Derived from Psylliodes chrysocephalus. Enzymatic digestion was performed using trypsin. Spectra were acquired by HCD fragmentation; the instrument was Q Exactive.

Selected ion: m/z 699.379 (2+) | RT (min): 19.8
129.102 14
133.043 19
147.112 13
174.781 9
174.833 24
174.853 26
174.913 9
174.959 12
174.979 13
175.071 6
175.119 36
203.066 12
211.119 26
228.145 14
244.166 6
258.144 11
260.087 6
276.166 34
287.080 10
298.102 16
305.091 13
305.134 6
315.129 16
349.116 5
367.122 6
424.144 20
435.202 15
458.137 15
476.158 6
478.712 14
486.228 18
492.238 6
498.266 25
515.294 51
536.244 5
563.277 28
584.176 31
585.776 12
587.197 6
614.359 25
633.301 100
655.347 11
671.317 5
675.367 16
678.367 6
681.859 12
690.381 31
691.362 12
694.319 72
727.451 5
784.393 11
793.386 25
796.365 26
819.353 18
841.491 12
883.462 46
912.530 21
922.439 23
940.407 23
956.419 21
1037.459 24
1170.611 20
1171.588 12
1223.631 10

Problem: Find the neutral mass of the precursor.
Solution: By the relation M = (m/z − 1.00728) × 2, M is 1396.743 Da.

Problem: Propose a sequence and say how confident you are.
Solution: AREEANIVPVGSR
Confidence: 0.99

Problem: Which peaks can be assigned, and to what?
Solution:
175.119 y1 +R
515.294 y5
614.359 y6 +V
727.451 y7 +I
841.491 y8 +N
912.530 y9 +A
1170.611 y11 +EE
228.145 b2 +AR
486.228 b4 +EE
671.317 b6 +AN
784.393 b7 +I
883.462 b8 +V
1223.631 b12
498.266 y5-NH3
655.347 y12-NH3²⁺
211.119 b2-NH3
690.381 precursor-H2O²⁺
315.129 internal EAN